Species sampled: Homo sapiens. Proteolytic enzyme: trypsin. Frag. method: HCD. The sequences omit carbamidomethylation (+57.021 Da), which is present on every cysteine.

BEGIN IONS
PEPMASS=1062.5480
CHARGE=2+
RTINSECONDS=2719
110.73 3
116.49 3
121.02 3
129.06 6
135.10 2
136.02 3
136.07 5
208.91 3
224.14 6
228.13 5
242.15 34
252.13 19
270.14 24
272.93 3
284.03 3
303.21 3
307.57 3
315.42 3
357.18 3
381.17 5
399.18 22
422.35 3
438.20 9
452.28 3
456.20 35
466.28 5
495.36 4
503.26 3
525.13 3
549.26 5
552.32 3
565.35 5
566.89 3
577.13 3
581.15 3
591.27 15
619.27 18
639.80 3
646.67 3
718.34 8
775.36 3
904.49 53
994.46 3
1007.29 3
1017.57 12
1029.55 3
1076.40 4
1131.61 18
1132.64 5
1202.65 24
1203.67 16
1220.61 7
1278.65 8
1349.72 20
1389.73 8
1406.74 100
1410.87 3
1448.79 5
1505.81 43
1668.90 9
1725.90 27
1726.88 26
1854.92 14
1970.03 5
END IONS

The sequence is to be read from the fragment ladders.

The precursor at m/z 1062.5480, charge 2+, has a neutral mass of 2123.081 Da.

y fragments, read from the C-terminus, starting with one water and one proton (19.018):
y2 303.21: +284.19 = perhaps K + R (order unknown)
y3 466.28: +163.07 = Y
y4 565.35: +99.07 = V
y(n) 904.49: +339.14 = a gap of unknown composition
y(n) 1017.57: +113.08 = L/I
y(n) 1131.61: +114.04 = N
y(n) 1202.65: +71.04 = A
y(n) 1349.72: +147.07 = F
y(n) 1406.74: +57.02 = G
y(n) 1505.81: +99.07 = V
y(n) 1725.90: +220.09 = perhaps G + Y (order unknown)
Interval from the last y ion to the full peptide (MH+): 398.19 = a gap of unknown composition

The b series is read from the N-terminus and starts from a proton (1.007):
b(n) 270.14: +269.13 = a gap of unknown composition
b(n) 399.18: +129.04 = E
b(n) 456.20: +57.02 = G
b(n) 619.27: +163.07 = Y
b(n) 718.34: +99.07 = V
b(n) 775.36: +57.02 = G

Partial sequence: <gap 269.13>EGYVGFANL<gap 339.14>VY<gap 284.19>. Mass does not tell L from I, so L stands for either.

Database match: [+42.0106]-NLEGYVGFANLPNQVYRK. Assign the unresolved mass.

[+42.0106]-NL accounts for the 269.13 gap (calc. 269.138).
PNQ accounts for the 339.14 gap (calc. 339.154).
RK accounts for the 284.19 gap (calc. 284.196).
The peptide's calculated mass is 2123.080 Da.

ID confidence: 0.99
Fragment assignments:
  129.06 a1
  136.07 Imm-Y
  228.13 int(NL)
  242.15 a2
  252.13 b2-H2O
  270.14 b2
  303.21 y2
  381.17 b3-H2O
  399.18 b3
  438.20 b4-H2O
  456.20 b4
  466.28 y3
  565.35 y4
  591.27 a5
  619.27 b5
  718.34 b6
  775.36 b7
  904.49 y7
  1017.57 y8
  1131.61 y9
  1202.65 y10
  1220.61 b11
  1349.72 y11
  1389.73 y12-NH3
  1406.74 y12
  1505.81 y13
  1668.90 y14
  1725.90 y15
  1854.92 y16